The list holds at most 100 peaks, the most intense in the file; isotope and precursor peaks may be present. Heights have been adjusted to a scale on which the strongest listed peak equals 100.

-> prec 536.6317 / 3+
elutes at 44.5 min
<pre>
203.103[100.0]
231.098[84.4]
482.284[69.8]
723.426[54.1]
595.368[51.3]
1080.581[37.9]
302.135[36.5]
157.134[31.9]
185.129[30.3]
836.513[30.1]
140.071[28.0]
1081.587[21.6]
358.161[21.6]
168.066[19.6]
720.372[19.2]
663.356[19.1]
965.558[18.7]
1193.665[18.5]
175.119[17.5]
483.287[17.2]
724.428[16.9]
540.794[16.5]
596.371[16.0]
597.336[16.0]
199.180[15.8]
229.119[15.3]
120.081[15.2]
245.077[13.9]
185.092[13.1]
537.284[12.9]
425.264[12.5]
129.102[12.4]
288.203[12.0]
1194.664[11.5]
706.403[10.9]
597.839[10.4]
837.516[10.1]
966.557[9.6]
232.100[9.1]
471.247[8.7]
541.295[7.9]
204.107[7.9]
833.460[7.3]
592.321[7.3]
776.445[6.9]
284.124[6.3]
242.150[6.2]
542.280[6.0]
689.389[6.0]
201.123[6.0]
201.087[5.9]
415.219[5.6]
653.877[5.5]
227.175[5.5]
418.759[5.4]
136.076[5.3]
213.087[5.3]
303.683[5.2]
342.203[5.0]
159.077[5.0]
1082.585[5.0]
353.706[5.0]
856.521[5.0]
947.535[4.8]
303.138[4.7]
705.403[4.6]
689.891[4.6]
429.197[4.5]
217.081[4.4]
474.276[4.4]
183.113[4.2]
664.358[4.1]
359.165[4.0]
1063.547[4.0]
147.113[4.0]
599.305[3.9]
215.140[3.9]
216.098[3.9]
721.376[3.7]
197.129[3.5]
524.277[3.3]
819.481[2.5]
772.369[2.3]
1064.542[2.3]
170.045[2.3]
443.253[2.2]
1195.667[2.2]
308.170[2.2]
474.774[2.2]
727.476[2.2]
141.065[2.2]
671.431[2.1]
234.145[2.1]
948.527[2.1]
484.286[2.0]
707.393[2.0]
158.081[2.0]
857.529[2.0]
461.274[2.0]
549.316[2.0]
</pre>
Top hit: TEALLDELQIGHLR
Confidence: 99%
PTMs: none; Formula: C70H118N20O23; Backbone bonds with an ion: 12 of 13; Neutral mass: 1606.873 Da; Stretches of unproven order: T1-E2
Annotated peaks:
175.119  y(1)+ +R
288.203  y(2)+ +L
425.264  y(3)+ +H
482.284  y(4)+ +G
595.368  y(5)+ +I
723.426  y(6)+ +Q
836.513  y(7)+ +L
418.759  y(7)++
965.558  y(8)+ +E
1080.581  y(9)+ +D
540.794  y(9)++
1193.665  y(10)+ +L
597.336  y(10)++
653.877  y(11)++ +L
231.098  b(2)+ +TE
302.135  b(3)+ +A
415.219  b(4)+ +L
772.369  b(7)+ +LDE
706.403  y(6)-NH3+
353.706  y(6)-NH3++
819.481  y(7)-NH3+
947.535  y(8)-H2O+
474.276  y(8)-H2O++
1063.547  y(9)-NH3+
213.087  b(2)-H2O+
284.124  b(3)-H2O+
203.103  a(2)+
157.134  int. AL-CO
185.129  int. AL
199.180  int. LL-CO
201.087  int. EA
201.123  int. LD-CO
217.081  int. DE-CO
227.175  int. LL
229.119  int. LD
242.150  int. LQ
245.077  int. DE
308.170  int. IGH
342.203  int. LLD
358.161  int. LDE
471.247  int. LLDE
204.107  a(2)+ 13C
232.100  b(2)+ 13C
303.138  b(3)+ 13C
359.165  int. LDE 13C
474.774  y(8)-H2O++ 13C
483.287  y(4)+ 13C
484.286  y(4)+ 13C2
541.295  y(9)++ 13C
596.371  y(5)+ 13C
597.839  y(10)++ 13C
724.428  y(6)+ 13C
837.516  y(7)+ 13C
966.557  y(8)+ 13C
1064.542  y(9)-NH3+ 13C
1081.587  y(9)+ 13C
1082.585  y(9)+ 13C2
1194.664  y(10)+ 13C
1195.667  y(10)+ 13C2

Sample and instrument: The sample material stems from Burkholderia sp. H5.7(2011). Sample details: strain: SRS-46; genome: SAMN08567954; material: cells; treatment: untreated (no uranium); dose: 0 µM uranium; time: 1 day; medium: 4 M medium with 0.04% yeast extract. The sample was digested using trypsin. Instrument for these spectra: Q Exactive.